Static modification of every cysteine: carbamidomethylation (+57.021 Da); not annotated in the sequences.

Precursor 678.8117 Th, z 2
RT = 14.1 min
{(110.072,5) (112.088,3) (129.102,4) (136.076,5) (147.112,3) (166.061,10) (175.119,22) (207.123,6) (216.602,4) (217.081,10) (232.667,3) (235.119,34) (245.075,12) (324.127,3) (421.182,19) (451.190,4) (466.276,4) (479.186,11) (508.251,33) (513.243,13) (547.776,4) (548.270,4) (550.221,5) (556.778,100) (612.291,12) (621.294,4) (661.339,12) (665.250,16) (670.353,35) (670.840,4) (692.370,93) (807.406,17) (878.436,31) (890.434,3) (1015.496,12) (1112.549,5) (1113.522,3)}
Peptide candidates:
- DEPHADPEKYR (secure, 99%)
Modified residues: none | Elemental formula: C58H85N17O21 | Explained intensity: 83% | Protein: Proteasome accessory factor PafA2 (FRAAL2870, Q0RLU0) | Protein positions: 218-228 | Protein's organism: Frankia alni | Observed mass: 1355.609 Da | Residues whose order the peaks leave open: P7-E8, K9-Y10
What each peak is: y1 = 175.119, y3 = 466.276, y5 = 692.370, y6 = 807.406, y7 = 878.436, y8 = 1015.496, y8++ = 508.251, y9 = 1112.549, y9++ = 556.778, y10++ = 621.294, b2 = 245.075, b4 = 479.186, b5 = 550.221, b6 = 665.250, y9-H2O++ = 547.776, y9-NH3++ = 548.270, y10-H2O++ = 612.291, b6-H2O++ = 324.127, a2 = 217.081, a4 = 451.190, int PH-CO = 207.123, int PH = 235.119, int PHAD = 421.182, imm. H = 110.072, imm. R-NH3 = 112.088, imm. Y = 136.076

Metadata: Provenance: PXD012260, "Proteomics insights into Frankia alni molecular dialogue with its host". Derived from Frankia alni ACN14a. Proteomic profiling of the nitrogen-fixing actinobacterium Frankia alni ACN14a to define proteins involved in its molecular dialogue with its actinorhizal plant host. Sample details: strain: ACN14a. The peptides result from digestion with trypsin. The spectra were recorded on Q Exactive.